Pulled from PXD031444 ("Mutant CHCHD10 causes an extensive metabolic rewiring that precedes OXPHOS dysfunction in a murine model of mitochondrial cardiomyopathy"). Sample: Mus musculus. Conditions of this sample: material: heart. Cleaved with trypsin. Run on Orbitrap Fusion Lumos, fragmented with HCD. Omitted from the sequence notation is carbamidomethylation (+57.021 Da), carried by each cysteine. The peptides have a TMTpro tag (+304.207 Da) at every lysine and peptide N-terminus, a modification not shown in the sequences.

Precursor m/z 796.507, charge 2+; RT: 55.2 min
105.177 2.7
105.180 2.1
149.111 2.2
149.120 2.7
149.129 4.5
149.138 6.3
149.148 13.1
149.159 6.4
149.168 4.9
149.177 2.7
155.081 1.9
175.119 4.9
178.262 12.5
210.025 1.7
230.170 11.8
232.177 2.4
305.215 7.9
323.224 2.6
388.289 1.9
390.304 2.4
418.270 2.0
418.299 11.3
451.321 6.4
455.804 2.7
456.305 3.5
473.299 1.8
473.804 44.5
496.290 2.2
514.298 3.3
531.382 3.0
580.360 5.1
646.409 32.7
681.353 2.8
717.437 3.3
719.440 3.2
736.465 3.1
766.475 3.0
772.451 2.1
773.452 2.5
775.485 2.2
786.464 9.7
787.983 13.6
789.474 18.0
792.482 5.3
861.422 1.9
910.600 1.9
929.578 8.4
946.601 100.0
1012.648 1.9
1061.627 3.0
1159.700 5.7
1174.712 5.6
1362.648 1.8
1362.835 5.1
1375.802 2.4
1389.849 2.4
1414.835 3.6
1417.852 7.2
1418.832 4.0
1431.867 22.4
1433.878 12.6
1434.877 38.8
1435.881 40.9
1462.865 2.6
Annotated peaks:
y1 +K 451.321
y2 +E 580.360
y3 +R 736.465
y5 +PI 946.601
y5^2+ 473.804
y6 +D 1061.627
y7 +L 1174.712
b1 +L 418.299
b2 +L 531.382
b3 +D 646.409
b6 +PIR 1012.648
y3-NH3 719.440
y5-NH3 929.578
a1 390.304
internal PIRE 496.290
intact tag 305.215
Plausible peptides:
1) LLDPIREK (confidence 99%)
Calculated mass: 1590.9954 Da
Cleavages seen: 6 of 7
Protein: Tyrosine--tRNA ligase, cytoplasmic (Yars1, Q91WQ3)
Species: Mus musculus